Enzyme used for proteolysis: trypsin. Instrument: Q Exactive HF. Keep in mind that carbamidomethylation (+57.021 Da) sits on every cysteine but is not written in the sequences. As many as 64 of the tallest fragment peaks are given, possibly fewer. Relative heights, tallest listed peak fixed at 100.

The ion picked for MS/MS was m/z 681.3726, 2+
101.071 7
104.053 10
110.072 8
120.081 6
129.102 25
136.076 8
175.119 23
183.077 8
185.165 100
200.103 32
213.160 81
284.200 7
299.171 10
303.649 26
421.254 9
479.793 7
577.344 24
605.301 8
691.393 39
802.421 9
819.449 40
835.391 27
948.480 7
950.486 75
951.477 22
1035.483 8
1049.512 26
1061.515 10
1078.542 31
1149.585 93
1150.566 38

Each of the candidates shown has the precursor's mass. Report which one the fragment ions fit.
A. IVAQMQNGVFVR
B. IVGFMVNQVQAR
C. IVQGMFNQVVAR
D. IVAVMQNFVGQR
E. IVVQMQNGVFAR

Answer: A
b and y ions matched to peaks: 10 for A, 3 for B, 3 for C, 5 for D and 3 for E.

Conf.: secure, 99%
Labelled peaks:
175.119 y1
421.254 y3
577.344 y5
691.393 y6
819.449 y7
950.486 y8
1078.542 y9
1149.585 y10
213.160 b2
284.200 b3
802.421 y7-NH3
1061.515 y9-NH3
185.165 a2
200.103 int. AQ
299.171 int. VAQ
101.071 Q immonium
104.053 M immonium
120.081 F immonium